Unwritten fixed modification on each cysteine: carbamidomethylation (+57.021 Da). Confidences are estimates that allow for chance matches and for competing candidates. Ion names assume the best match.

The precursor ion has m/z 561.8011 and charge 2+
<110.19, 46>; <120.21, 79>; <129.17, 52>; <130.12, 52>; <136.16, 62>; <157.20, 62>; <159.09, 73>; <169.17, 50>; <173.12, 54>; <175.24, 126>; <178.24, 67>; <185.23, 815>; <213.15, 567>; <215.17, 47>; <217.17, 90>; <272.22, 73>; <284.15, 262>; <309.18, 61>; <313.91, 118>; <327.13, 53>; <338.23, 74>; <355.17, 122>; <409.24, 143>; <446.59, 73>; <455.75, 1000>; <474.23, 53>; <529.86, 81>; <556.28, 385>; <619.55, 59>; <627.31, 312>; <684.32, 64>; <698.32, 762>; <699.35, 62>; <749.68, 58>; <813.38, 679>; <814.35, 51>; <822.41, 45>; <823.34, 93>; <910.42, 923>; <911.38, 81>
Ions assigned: y1 +R 175.24; y3 +SF 409.24; y4 +F 556.28; y5 +A 627.31; y6 +A 698.32; y7 +D 813.38; y8 +P 910.42; y8²⁺ 455.75; b2 +LV 213.15; y1-H2O 157.20; a2 185.23; Imm-F 120.21; y6 isotope 699.35; y7 isotope 814.35; y8 isotope 911.38
Candidate: LVPDAAFSFR
Est. probability: 99%
Modified residues: none | Theoretical neutral mass: 1121.5869 Da | Mass error: +0.6 ppm | Cleavages seen: 7 of 9 | Precursor neutral mass: 1121.588 Da | Stretches of unproven order: L1-V2, S8-F9

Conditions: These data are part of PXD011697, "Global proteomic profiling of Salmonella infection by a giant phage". Organism of origin: Salmonella phage SPN3US. The study asks whether mass spectrometry can characterise the proteome of the giant Salmonella phage SPN3US during liquid infection of Salmonella Typhimurium. Cultures were infected with phage or mock-infected with buffer and sampled at several time points after infection. Whole-cell proteins were separated by SDS-PAGE and each lane was cut into slices for LC-MS/MS. Digest: trypsin. Spectra were acquired on Orbitrap Fusion Lumos. Expect fragment mass errors of up to 0.5 m/z.